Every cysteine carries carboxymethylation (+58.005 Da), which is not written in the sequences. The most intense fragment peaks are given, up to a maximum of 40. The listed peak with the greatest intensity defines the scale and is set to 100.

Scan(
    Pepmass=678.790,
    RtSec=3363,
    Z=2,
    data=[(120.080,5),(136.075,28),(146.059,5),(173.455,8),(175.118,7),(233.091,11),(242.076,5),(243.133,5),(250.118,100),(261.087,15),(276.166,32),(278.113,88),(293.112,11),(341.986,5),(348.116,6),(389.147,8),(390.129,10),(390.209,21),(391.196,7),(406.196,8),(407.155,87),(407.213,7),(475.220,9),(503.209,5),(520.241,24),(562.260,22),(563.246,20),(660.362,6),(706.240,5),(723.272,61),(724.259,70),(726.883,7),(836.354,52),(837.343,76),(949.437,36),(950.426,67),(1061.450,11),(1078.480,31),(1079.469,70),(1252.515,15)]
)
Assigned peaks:
175.118  y1 +R
276.166  y2 +T
391.196  y3 +N(deam)
563.246  y5 +GD
724.259  y6 +C
837.343  y7 +L
950.426  y8 +L
1079.469  y9 +E
278.113  b2 +NY
407.155  b3 +E
520.241  b4 +L
706.240  y6-H2O
1061.450  y9-H2O
261.087  b2-NH3
389.147  b3-H2O
390.129  b3-NH3
503.209  b4-NH3
250.118  a2
243.133  int. EL
293.112  int. YE
406.196  int. YEL
136.075  imm(Y)
Suggested sequence: NYELLCGDN(deam)TR
Conf.: likely
Precursor neutral mass: 1355.565 Da

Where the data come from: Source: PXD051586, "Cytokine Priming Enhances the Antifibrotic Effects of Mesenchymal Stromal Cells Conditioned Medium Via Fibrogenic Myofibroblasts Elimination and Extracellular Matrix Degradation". Species of origin: Homo sapiens. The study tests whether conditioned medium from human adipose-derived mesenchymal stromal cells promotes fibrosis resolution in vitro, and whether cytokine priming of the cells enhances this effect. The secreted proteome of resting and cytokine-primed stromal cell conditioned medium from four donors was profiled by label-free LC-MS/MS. The sample: strain: adipose-derived mesenchymal stromal cells; material: conditioned medium; treatment: none (resting); extract: proteins retained on 3 kDa filter. Digestion of the proteins employed trypsin. Instrument used: Orbitrap Fusion.